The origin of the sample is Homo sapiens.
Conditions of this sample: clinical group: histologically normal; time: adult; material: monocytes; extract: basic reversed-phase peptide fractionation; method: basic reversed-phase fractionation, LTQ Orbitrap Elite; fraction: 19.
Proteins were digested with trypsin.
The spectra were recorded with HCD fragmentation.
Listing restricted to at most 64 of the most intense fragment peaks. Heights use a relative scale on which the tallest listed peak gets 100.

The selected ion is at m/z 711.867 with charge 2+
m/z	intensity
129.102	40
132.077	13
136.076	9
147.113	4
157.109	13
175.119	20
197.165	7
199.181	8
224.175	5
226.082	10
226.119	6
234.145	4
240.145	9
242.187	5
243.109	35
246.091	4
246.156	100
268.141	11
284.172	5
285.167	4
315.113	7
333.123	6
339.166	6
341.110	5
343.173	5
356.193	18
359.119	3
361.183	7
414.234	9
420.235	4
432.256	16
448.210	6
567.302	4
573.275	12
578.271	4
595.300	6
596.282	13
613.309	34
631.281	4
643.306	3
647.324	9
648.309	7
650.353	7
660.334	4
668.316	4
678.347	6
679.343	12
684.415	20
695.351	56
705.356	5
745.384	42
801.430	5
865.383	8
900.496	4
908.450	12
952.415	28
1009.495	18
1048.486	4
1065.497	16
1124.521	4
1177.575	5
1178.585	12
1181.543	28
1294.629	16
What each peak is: 175.119 y1, 246.156 y2, 361.183 y3, 448.210 y4, 745.384 y7, 908.450 y8, 1009.495 y9, 1124.521 y10, 1181.543 y11, 1294.629 y12, 242.187 b2, 414.234 b4, 678.347 b6, 1177.575 b11, 157.109 y1-H2O, 343.173 y3-H2O, 224.175 b2-H2O, 660.334 b6-H2O, 650.353 a6, 136.076 Y immonium
Rank 1: KLGDTYPSISN[Deamidated]AR (prob. 0.99)
Formula: C61H99N17O22; Calculated mass: 1421.7151 Da; Explained intensity: 39%; Bond coverage: 10 of 12; Observed mass: 1421.719 Da